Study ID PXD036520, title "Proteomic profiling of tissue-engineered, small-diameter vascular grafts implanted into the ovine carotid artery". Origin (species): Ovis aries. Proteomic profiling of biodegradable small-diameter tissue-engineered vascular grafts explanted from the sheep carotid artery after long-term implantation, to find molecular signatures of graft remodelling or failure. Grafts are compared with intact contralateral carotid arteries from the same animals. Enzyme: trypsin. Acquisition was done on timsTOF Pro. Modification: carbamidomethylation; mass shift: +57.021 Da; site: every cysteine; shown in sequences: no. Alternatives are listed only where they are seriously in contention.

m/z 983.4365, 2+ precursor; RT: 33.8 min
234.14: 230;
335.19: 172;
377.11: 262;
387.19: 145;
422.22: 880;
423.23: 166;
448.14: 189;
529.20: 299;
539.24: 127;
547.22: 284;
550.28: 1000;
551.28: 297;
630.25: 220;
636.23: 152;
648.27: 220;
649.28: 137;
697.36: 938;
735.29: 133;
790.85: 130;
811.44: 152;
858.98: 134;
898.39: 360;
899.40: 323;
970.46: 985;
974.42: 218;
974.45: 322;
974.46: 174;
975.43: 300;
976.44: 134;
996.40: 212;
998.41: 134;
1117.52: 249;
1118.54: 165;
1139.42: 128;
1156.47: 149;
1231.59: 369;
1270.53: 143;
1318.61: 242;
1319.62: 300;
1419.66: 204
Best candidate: AVTDCTSNFCLFQSTSK
Reliability: 99%
Molecular formula: C82H128N22O30S2 | Theoretical neutral mass: 1964.8608 Da | Error: -1.2 ppm | Share of listed intensity explained: 69% | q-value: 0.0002 | Precursor neutral mass: 1964.858 Da
Assigned peaks:
- y_3, 335.19
- int. TDC, 377.11
- b_4, 387.19
- y_4, 422.22
- b_5-H2O, 529.20
- b_5, 547.22
- y_5, 550.28
- b_6-H2O, 630.25
- b_6, 648.27
- y_6, 697.36
- b_7, 735.29
- y_15++, 898.39
- y_8, 970.46
- precursor-H2O++, 974.42
- b_9, 996.40
- y_9, 1117.52
- b_10-NH3, 1139.42
- y_10, 1231.59
- y_11, 1318.61
- y_11 M+1, 1319.62
- y_12, 1419.66